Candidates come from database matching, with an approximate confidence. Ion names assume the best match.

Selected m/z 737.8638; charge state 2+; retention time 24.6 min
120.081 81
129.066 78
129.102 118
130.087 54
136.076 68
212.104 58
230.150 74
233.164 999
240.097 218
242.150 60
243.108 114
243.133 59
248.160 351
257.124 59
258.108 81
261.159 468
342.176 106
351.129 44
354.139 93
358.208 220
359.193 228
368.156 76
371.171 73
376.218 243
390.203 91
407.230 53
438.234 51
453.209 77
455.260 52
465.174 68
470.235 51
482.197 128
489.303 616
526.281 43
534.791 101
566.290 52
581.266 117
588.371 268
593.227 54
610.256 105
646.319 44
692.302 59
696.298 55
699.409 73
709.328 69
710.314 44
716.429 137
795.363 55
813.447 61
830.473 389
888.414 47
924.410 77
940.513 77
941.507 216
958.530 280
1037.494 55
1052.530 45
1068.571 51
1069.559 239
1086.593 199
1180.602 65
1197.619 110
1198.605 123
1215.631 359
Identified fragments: none
Matches: unidentified
Measured neutral mass: 1473.713 Da

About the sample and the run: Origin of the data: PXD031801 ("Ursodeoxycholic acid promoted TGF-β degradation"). The sample material stems from Mus musculus. Conditions of this sample: strain: HEK293T; material: immunoprecipitate from cells. Digestion: trypsin. Instrument and fragmentation method: Orbitrap Fusion Lumos, HCD.